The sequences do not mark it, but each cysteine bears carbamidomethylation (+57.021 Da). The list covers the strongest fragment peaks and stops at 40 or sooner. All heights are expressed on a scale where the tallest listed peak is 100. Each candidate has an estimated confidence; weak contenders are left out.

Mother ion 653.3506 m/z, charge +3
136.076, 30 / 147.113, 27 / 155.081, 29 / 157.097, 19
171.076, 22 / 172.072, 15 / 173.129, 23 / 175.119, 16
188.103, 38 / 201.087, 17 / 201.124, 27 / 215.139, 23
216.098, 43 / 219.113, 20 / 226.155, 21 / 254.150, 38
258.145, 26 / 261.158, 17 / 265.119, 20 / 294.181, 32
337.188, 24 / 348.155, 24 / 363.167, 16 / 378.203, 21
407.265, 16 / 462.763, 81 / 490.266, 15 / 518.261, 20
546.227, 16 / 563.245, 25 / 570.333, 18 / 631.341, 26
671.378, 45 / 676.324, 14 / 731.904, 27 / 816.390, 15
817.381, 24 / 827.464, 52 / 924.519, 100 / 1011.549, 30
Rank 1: NTFAEITGLSPGVTYLFK
P(correct): 99%
Calculated mass: 1957.0197 Da | Backbone bonds with an ion: 12 of 17 | Neutral mass: 1957.030 Da | Order taken from the database: N1-T2, A4-E5, T7-L9, G12-V13
Matched peaks:
imm. Y 136.08
y(1) 147.11
int PG 155.08
int GV 157.10
int LS-CO 173.13
a(2) 188.10
int AE 201.09
int LS 201.12
int IT 215.14
b(2) 216.10
int FA 219.11
int PGV 254.15
int GLS 258.15
int LF 261.16
int TY 265.12
y(2) 294.18
int FAE 348.16
b(3) 363.17
int TYL 378.20
y(3) 407.27
y(8)++ 462.76
int PGVTY 518.26
b(5) 563.25
y(4) 570.33
int PGVTYL 631.34
y(5) 671.38
b(6) 676.32
b(8)-H2O 816.39
y(7) 827.46
y(8) 924.52
y(9) 1011.55

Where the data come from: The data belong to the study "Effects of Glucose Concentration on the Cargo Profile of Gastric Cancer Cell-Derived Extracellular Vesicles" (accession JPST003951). Source species: Mus musculus. The sample: strain: GAN-KP gastric cancer cells; material: extracellular vesicles from conditioned medium. Enzymatic digestion was performed using trypsin. The measurements were made on Q Exactive.